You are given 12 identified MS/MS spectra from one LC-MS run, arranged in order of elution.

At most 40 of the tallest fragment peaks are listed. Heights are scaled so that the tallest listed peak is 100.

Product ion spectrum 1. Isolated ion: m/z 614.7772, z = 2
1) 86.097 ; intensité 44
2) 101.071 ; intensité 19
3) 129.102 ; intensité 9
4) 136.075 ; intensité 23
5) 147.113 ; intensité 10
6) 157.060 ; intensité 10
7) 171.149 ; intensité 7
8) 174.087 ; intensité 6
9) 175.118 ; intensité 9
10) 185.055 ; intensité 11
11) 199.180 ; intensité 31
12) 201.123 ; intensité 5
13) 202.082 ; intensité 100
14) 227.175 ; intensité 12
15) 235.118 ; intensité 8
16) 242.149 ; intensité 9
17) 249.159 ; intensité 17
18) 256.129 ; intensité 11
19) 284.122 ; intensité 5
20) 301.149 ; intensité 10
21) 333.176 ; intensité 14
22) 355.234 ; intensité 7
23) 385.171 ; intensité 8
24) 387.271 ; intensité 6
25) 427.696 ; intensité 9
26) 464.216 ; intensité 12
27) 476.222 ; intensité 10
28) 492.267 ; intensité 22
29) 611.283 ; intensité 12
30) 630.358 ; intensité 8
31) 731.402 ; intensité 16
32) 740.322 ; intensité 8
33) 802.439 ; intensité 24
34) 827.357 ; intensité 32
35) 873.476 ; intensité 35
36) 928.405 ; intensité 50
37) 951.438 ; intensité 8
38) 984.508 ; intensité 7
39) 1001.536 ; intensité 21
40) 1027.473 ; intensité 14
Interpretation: SNVTSEFMGEK (firm)
Assignments: 129.102 y(1)-H2O, 147.113 y(1), 174.087 a(2), 185.055 b(2)-NH3, 201.123 internal VT, 202.082 b(2), 284.122 b(3)-NH3, 301.149 b(3), 333.176 y(3), 385.171 b(4)-NH3, 464.216 y(4), 611.283 y(5), 740.322 y(6), 827.357 y(7), 928.405 y(8), 1027.473 y(9)
Likely also present: ILQAATNELVR/2 at m/z 614.36, with 175.118 y(1), 227.175 b(2), 355.234 b(3), 387.271 y(3), 630.358 y(5), 731.402 y(6), 802.439 y(7), 873.476 y(8), 1001.536 y(9)

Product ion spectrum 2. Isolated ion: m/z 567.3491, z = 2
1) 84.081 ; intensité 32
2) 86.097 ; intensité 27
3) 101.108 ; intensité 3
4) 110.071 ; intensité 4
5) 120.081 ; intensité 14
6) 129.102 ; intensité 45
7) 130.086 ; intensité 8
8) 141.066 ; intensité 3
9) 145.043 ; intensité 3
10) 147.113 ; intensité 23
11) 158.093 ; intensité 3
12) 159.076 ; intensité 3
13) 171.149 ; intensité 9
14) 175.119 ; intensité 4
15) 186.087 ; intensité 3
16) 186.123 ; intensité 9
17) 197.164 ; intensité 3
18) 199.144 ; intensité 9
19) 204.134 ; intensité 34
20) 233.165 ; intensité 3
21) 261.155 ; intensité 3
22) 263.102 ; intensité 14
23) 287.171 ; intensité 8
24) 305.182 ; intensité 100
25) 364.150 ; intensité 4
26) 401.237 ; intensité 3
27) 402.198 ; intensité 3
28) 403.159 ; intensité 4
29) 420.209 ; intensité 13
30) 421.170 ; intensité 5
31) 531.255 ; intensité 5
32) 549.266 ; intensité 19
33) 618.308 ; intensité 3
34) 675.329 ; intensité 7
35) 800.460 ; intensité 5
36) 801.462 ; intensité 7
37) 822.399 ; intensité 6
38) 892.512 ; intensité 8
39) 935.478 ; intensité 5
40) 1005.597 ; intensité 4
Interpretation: KIDYILAAVK (good)
Assignments: 84.081 K-NH3 immonium, 86.097 L/I immonium, 101.108 a(1), 129.102 y(1)-H2O, 130.086 y(1)-NH3, 147.113 y(1), 800.460 b(7)-NH3, 892.512 y(8), 1005.597 y(9)
Likely also present: VVLFGPESTGK/2 at m/z 567.31, with 199.144 b(2), 204.134 y(2), 305.182 y(3), 618.308 y(6), 675.329 y(7), 822.399 y(8), 935.478 y(9)

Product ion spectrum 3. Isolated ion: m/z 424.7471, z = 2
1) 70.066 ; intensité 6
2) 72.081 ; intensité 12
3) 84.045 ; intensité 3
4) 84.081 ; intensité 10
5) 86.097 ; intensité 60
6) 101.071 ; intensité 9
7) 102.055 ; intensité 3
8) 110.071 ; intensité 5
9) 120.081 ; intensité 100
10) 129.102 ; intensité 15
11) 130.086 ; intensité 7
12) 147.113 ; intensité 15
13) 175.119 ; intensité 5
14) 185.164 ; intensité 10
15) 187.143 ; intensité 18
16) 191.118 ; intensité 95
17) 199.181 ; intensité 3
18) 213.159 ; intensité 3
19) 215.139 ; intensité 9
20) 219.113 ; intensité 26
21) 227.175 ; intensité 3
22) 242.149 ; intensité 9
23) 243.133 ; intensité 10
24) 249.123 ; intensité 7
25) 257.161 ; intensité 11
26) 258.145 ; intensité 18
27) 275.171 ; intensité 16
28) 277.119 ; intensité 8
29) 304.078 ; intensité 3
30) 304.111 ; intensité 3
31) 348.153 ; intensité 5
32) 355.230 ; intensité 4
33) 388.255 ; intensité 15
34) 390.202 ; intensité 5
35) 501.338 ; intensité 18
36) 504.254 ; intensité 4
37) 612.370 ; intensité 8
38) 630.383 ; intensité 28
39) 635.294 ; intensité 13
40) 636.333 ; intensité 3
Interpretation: AFELLQK (firm)
Assignments: 84.045 E-H2O immonium, 84.081 K-NH3 immonium, 86.097 L/I immonium, 101.071 Q immonium, 102.055 E immonium, 120.081 F immonium, 129.102 y(1)-H2O, 130.086 y(1)-NH3, 147.113 y(1), 191.118 a(2), 199.181 internal LL-CO, 215.139 internal EL-CO, 219.113 b(2), 227.175 internal LL, 242.149 internal LQ, 243.133 internal EL, 249.123 internal FE-CO, 257.161 y(2)-H2O, 258.145 y(2)-NH3, 275.171 y(2), 277.119 internal FE, 348.153 b(3), 355.230 internal LLQ, 388.255 y(3), 390.202 internal FEL, 501.338 y(4), 612.370 y(5)-H2O, 630.383 y(5)

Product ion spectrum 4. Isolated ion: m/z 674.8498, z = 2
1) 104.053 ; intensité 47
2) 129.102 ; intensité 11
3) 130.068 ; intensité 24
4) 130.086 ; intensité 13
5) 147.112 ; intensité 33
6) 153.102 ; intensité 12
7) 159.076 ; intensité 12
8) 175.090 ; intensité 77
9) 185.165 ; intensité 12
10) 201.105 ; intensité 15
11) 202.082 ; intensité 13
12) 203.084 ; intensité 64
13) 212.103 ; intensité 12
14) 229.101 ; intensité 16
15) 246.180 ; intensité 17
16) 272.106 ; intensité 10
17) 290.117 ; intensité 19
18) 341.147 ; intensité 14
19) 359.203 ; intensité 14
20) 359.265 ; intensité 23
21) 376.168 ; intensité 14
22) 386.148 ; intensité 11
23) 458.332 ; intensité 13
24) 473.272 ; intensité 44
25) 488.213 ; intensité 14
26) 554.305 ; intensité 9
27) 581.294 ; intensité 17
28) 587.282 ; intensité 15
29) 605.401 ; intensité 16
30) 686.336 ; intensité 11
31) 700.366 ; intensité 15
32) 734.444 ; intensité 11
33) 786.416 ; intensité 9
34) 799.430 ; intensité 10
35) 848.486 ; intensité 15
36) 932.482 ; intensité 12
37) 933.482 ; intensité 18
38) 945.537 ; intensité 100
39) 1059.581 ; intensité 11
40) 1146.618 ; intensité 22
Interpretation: MASNPNEFVLVK (firm)
Assignments: 104.053 M immonium, 129.102 y(1)-H2O, 130.086 y(1)-NH3, 147.112 y(1), 159.076 internal AS, 175.090 a(2), 202.082 internal SN, 203.084 b(2), 212.103 internal NP, 246.180 y(2), 272.106 b(3)-H2O, 290.117 b(3), 341.147 internal PNE, 359.265 y(3), 386.148 b(4)-H2O, 458.332 y(4), 473.272 y(8) 2+, 488.213 internal PNEF, 587.282 internal PNEFV, 605.401 y(5), 700.366 internal PNEFVL, 734.444 y(6), 848.486 y(7), 945.537 y(8), 1059.581 y(9), 1146.618 y(10)

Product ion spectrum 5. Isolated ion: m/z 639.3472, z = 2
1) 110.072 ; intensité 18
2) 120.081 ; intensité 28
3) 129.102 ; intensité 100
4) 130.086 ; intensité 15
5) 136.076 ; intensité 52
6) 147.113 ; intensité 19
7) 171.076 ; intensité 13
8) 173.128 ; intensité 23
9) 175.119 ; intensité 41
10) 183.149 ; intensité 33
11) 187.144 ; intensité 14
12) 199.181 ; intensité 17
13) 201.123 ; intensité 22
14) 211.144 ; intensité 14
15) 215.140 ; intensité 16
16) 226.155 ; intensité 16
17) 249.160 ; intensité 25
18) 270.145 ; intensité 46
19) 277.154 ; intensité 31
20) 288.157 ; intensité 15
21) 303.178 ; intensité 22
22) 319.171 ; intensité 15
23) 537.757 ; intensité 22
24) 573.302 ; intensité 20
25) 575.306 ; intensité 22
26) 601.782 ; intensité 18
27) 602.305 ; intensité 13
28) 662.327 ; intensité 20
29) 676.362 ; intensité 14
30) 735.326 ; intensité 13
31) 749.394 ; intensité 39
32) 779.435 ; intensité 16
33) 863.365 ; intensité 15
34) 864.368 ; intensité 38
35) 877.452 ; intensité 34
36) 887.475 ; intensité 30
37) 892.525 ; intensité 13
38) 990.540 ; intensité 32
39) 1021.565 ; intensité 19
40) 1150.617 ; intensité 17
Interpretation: STVLQFNEAIR (firm)
Assignments: 120.081 F immonium, 171.076 b(2)-H2O, 175.119 y(1), 270.145 b(3)-H2O, 288.157 b(3), 676.362 b(6), 749.394 y(6), 877.452 y(7), 990.540 y(8)
Likely also present: KEELLQYLSR/2 at m/z 639.85, with 779.435 y(6), 892.525 y(7), 1021.565 y(8), 1150.617 y(9)

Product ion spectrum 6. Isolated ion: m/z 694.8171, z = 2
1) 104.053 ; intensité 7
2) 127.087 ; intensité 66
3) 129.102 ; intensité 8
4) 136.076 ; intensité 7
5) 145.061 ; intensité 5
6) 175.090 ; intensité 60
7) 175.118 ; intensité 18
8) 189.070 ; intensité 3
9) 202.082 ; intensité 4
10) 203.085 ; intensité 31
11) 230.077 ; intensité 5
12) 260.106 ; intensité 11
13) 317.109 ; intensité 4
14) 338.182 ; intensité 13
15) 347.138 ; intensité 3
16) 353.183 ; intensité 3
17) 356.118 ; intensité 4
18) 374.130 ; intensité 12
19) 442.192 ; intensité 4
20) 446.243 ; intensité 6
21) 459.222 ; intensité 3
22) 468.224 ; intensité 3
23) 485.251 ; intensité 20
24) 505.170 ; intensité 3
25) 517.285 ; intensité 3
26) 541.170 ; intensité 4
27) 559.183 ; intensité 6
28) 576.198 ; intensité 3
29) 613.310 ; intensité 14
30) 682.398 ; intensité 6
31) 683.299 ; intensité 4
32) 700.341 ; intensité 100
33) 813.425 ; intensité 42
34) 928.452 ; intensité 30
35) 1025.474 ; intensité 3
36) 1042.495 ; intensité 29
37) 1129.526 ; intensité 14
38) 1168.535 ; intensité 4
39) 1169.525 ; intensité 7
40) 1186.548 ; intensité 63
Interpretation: AMGSNDISQFYR (firm)
Assignments: 104.053 M immonium, 136.076 Y immonium, 145.061 internal GS, 175.090 a(2), 175.118 y(1), 189.070 internal MG, 202.082 internal SN, 203.085 b(2), 230.077 internal ND, 260.106 b(3), 317.109 internal SND, 338.182 y(2), 347.138 b(4), 374.130 internal GSND, 468.224 y(3)-NH3, 485.251 y(3), 559.183 b(6)-NH3, 613.310 y(4), 700.341 y(5), 813.425 y(6), 928.452 y(7), 1025.474 y(8)-NH3, 1042.495 y(8), 1129.526 y(9), 1168.535 y(10)-H2O, 1169.525 y(10)-NH3, 1186.548 y(10)

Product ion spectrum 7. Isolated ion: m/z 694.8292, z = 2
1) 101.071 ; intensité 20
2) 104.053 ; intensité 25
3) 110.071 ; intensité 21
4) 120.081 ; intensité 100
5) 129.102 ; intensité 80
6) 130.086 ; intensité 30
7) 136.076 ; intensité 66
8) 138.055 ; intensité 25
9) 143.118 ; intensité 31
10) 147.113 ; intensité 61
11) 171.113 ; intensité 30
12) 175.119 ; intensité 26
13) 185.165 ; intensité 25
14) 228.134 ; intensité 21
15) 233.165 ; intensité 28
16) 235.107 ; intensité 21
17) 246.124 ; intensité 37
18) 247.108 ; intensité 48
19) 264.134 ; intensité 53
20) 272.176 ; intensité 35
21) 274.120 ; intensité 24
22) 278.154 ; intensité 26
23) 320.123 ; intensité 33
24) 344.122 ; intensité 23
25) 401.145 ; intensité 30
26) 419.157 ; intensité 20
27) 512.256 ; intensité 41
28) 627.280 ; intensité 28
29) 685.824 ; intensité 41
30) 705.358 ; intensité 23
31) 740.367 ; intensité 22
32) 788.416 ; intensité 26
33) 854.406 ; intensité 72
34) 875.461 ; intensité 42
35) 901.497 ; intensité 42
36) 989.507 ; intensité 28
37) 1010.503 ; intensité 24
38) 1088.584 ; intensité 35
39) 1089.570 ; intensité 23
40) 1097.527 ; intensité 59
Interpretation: QYSGVNLDSFMK (firm)
Assignments: 101.071 a(1), 104.053 M immonium, 120.081 F immonium, 129.102 y(1)-H2O, 130.086 y(1)-NH3, 136.076 Y immonium, 147.113 y(1), 228.134 internal NL, 235.107 internal SF, 264.134 a(2), 274.120 b(2)-H2O, 278.154 y(2), 419.157 b(4)-NH3, 512.256 y(4), 627.280 y(5), 685.824 p-H2O 2+, 740.367 y(6), 854.406 y(7), 1010.503 y(9), 1097.527 y(10)

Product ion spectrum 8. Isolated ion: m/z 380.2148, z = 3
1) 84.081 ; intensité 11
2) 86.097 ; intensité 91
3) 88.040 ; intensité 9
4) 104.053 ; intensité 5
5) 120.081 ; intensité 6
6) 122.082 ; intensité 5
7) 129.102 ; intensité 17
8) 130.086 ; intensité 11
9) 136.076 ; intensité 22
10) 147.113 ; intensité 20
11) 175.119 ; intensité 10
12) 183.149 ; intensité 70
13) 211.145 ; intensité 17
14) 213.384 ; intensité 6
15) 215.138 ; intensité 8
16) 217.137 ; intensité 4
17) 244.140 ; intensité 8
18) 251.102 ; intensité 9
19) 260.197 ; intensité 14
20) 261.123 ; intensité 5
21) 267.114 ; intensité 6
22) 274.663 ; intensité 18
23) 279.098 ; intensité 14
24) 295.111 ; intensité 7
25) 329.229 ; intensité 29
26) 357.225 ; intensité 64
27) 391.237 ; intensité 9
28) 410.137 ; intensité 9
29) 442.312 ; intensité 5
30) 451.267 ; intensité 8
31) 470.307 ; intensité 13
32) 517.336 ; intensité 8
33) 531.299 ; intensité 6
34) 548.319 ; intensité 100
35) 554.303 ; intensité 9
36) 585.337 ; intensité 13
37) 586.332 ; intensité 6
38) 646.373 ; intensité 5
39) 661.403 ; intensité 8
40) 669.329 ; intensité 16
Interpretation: RSLLDYMIK (firm)
Assignments: 84.081 K-NH3 immonium, 86.097 L/I immonium, 88.040 D immonium, 104.053 M immonium, 129.102 y(1)-H2O, 130.086 y(1)-NH3, 136.076 Y immonium, 147.113 y(1), 244.140 b(2), 251.102 internal DY-CO, 260.197 y(2), 267.114 internal YM-CO, 279.098 internal DY, 295.111 internal YM, 329.229 a(3), 357.225 b(3), 391.237 y(3), 410.137 internal DYM, 442.312 a(4), 470.307 b(4), 554.303 y(4), 585.337 b(5), 669.329 y(5)

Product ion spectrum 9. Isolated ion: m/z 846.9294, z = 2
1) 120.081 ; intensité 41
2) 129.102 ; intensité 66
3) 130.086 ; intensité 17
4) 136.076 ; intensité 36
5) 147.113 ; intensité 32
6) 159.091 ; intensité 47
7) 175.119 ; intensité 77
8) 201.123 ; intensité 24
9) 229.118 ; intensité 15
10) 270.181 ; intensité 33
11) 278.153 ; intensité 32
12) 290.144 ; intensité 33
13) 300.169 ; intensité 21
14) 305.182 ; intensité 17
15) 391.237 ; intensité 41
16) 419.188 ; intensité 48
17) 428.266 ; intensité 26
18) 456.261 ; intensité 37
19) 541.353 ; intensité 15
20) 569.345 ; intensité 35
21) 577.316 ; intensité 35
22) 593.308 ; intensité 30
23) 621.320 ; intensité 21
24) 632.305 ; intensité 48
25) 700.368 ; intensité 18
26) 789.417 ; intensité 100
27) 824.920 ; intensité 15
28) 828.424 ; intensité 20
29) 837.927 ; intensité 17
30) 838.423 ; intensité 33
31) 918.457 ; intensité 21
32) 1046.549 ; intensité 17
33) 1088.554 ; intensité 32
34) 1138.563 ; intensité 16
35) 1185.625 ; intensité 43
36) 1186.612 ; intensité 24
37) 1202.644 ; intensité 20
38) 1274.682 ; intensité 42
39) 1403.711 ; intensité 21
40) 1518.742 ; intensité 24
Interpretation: DRYGITQLVLDEDR (good)
Assignments: 136.076 Y immonium, 175.119 y(1), 290.144 y(2), 419.188 y(3), 621.320 y(11)-NH3 2+, 789.417 y(13) 2+, 837.927 p-H2O 2+, 838.423 p-NH3 2+, 1046.549 b(9), 1088.554 y(9), 1274.682 b(11), 1403.711 b(12), 1518.742 b(13)

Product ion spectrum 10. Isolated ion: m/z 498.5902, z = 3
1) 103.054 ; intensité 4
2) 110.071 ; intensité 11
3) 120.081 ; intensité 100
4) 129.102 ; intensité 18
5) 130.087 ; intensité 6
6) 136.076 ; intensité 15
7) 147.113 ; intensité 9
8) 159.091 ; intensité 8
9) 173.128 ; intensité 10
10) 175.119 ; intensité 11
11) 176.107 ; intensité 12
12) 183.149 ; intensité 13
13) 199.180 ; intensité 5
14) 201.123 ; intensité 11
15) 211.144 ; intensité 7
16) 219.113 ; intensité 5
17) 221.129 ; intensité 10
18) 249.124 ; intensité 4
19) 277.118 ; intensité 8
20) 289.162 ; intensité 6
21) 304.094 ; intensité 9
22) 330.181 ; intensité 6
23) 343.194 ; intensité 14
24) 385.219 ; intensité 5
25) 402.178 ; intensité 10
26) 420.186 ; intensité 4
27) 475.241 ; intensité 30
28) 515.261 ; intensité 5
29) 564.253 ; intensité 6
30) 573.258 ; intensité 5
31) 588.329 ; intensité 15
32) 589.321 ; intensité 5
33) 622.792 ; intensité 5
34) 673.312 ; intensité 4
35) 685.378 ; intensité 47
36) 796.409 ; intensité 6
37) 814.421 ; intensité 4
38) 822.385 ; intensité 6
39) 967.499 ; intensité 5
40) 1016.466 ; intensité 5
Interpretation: FANSIFEPLWNR (firm)
Assignments: 120.081 F immonium, 159.091 W immonium, 173.128 internal SI-CO, 175.119 y(1), 183.149 internal PL-CO, 201.123 internal SI, 211.144 internal PL, 219.113 b(2), 249.124 internal FE-CO, 277.118 internal FE, 289.162 y(2), 343.194 y(5) 2+, 402.178 b(4)-H2O, 420.186 b(4), 475.241 y(3), 515.261 b(5)-H2O, 588.329 y(4), 685.378 y(5), 796.409 y(6)-H2O, 814.421 y(6)

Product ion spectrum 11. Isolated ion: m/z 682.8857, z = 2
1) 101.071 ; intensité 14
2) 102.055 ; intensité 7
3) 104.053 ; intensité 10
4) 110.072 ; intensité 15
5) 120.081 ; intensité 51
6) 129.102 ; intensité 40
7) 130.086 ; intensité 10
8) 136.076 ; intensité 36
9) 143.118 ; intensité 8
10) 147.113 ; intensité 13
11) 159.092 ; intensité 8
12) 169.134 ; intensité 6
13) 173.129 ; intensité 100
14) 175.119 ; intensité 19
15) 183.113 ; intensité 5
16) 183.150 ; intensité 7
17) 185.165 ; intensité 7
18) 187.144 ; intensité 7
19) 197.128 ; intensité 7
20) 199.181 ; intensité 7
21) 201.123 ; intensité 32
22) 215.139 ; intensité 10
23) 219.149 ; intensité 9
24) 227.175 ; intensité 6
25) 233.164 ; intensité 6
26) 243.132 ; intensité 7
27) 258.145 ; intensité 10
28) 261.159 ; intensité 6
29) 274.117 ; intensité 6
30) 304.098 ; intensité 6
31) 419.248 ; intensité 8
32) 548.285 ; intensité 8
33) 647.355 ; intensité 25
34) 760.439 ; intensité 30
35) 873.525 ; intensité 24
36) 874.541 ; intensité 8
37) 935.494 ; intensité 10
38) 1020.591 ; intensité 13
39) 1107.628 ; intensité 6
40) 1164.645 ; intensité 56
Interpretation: TVGSFLIVELMR (firm)
Assignments: 102.055 E immonium, 104.053 M immonium, 120.081 F immonium, 173.129 a(2), 175.119 y(1), 183.113 b(2)-H2O, 199.181 internal LI-CO, 201.123 b(2), 215.139 internal EL-CO, 227.175 internal LI, 233.164 internal FL-CO, 243.132 internal EL, 258.145 b(3), 261.159 internal FL, 419.248 y(3), 548.285 y(4), 647.355 y(5), 760.439 y(6), 873.525 y(7), 1020.591 y(8), 1107.628 y(9), 1164.645 y(10)

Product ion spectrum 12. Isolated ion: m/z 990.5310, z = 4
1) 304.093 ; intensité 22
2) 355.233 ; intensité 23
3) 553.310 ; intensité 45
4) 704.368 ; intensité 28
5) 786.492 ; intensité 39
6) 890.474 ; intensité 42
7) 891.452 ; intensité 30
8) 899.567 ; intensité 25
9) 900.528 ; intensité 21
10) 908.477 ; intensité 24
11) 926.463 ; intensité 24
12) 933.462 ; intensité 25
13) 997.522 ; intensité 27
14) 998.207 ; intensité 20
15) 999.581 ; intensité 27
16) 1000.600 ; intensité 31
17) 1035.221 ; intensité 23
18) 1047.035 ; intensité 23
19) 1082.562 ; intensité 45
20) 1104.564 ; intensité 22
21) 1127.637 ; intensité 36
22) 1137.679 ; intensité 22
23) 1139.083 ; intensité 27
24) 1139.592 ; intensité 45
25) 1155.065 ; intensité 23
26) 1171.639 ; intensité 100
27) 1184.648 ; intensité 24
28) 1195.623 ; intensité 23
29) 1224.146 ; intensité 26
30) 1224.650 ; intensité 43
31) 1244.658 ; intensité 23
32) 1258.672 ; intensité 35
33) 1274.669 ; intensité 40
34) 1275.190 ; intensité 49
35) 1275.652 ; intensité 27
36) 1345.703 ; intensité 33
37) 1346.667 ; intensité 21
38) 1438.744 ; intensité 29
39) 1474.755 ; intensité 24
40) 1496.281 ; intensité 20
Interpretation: LLQSSNNVLNTNLTGLLAYDKTFGEDHTIGLLAGVTR (good)
Assignments: 355.233 b(3), 786.492 y(8), 899.567 y(9), 997.522 y(28) 3+, 1000.600 y(10), 1035.221 y(29) 3+, 1047.035 y(19) 2+, 1082.562 y(20) 2+, 1137.679 y(11), 1139.083 y(21) 2+, 1139.592 y(21) 2+ 13C, 1184.648 b(11), 1195.623 y(22) 2+, 1224.146 y(23) 2+, 1224.650 y(23) 2+ 13C, 1274.669 y(24) 2+, 1345.703 b(25)-NH3 2+, 1438.744 y(14)

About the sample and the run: Source organism: Maribacter sp. MAR_2009_72. Experimental condition: strain: MAR_2009_72 (DSM 29384); material: cells; medium: HaHa_100V with 0.3 g/L casamino acids; treatment: galactose; dose: 2 g/L; time: harvest at OD600 0.25. The peptides come from proteins digested with trypsin. Fragmentation: HCD; instrument: Q Exactive HF.